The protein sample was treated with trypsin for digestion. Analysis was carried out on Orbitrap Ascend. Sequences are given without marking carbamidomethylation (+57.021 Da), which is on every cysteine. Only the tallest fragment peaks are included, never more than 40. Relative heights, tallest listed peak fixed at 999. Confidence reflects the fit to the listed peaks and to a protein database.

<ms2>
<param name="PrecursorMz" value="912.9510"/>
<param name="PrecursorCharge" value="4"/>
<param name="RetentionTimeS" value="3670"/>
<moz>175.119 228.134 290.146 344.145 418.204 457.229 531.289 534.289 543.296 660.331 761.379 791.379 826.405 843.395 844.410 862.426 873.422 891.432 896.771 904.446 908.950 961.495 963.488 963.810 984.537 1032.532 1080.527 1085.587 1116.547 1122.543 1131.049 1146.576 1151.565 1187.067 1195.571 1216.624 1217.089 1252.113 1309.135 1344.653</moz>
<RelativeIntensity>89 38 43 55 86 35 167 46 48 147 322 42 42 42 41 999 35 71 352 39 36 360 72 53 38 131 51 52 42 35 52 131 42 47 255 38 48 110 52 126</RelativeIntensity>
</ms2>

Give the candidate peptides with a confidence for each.
1. VDELKGTLQTMMAENIRDNTELNAVTTELQDR, probability 0.99

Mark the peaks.
175.119 (y1), 228.134 (int(NI)), 290.146 (y2), 344.145 (b3), 418.204 (y3), 457.229 (b4), 531.289 (y4), 534.289 (b10-H2O++), 543.296 (b10++), 660.331 (y5), 761.379 (y6), 844.410 (y7-H2O), 862.426 (y7), 896.771 (b24+++), 961.495 (y8), 984.537 (b9), 1032.532 (y9), 1080.527 (b19++), 1085.587 (b10), 1122.543 (b20-NH3++), 1131.049 (b20++), 1146.576 (y10), 1151.565 (y20++), 1187.067 (b21-NH3++), 1195.571 (b21++), 1216.624 (b11), 1217.089 (y21++), 1252.113 (b22++), 1309.135 (b23++), 1344.653 (b24++)